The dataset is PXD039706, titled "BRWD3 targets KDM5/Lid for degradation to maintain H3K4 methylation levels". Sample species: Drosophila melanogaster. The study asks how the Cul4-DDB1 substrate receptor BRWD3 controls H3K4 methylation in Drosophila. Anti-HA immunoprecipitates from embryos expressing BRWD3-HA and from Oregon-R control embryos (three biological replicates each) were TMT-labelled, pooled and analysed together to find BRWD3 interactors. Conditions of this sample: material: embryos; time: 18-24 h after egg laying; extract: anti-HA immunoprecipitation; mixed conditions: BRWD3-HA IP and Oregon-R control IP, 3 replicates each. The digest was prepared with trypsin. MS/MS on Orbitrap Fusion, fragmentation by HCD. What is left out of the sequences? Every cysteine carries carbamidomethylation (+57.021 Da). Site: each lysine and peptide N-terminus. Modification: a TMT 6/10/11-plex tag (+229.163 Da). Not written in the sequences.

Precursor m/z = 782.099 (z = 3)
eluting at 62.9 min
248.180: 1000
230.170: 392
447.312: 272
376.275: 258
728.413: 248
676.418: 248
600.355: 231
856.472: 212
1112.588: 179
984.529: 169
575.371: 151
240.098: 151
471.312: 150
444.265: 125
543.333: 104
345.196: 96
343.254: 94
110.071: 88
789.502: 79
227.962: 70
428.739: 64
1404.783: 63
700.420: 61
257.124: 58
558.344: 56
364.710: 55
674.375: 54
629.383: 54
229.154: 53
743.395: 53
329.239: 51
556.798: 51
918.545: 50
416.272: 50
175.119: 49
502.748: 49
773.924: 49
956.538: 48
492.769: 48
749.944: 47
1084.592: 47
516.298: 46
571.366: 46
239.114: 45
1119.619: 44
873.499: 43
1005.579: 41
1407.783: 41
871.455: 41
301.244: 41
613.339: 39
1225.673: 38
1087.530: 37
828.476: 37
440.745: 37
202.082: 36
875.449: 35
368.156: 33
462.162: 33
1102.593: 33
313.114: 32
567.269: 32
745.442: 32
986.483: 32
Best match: LQEQQQQLNSELTQAK
Conf.: 0.99
PTMs: only the fixed ones | Molecular formula: C94[13C]8H172N26[15N]2O34 | Monoisotopic mass: 2343.2800 Da | Explained intensity: 51% | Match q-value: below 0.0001 | Protein match: Protein outspread (osp, Q27421) | Position in protein: 765-780 | Observed mass: 2343.275 Da | Residues whose order the peaks leave open: none
Fragment ions: 202.082 int. NS; 230.170 cleaved tag; 257.124 int. QQ; 343.254 b1; 376.275 y1; 447.312 y2; 471.312 b2; 558.344 y3-NH3; 575.371 y3; 600.355 b3; 676.418 y4; 700.420 a4; 728.413 b4; 789.502 y5; 828.476 a5; 856.472 b5; 918.545 y6; 956.538 a6; 984.529 b6; 1005.579 y7; 1084.592 a7; 1102.593 y8-NH3; 1112.588 b7; 1119.619 y8; 1225.673 b8